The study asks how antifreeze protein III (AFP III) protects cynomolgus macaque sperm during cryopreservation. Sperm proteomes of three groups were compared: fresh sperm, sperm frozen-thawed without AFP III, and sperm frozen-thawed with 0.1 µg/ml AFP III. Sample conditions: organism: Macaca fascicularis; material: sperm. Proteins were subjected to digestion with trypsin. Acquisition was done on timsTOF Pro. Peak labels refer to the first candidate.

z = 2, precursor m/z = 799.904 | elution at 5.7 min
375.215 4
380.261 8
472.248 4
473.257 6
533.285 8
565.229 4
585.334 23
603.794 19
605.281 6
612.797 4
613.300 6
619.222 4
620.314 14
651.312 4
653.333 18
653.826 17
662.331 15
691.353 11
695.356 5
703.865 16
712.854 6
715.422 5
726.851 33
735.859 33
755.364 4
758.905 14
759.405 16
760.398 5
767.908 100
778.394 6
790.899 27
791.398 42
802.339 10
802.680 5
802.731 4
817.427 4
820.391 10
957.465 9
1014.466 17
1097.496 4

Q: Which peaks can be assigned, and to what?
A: 375.215 -> y3+ | 533.285 -> y5+ | 620.314 -> y6+ | 691.353 -> y7+ | 820.391 -> y8+ | 1014.466 -> y10+ | 735.859 -> y14++ | 472.248 -> b4+ | 585.334 -> b5+ | 612.797 -> b12++ | 662.331 -> b13++ | 726.851 -> b14++ | 603.794 -> b12-H2O++ | 653.333 -> b13-H2O++ | 653.826 -> b13-NH3++ | 767.908 -> precursor-CH4SO++ | 790.899 -> precursor-H2O++ | 791.398 -> precursor-NH3++

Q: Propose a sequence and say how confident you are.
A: KPM(+15.99)VLGHEASGTVEK
P(correct): 99%

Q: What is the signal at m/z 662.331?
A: At m/z 662.331 the ion is b13++, which denotes the first 13 residues (KPMVLGHEASGTV), charge 2+.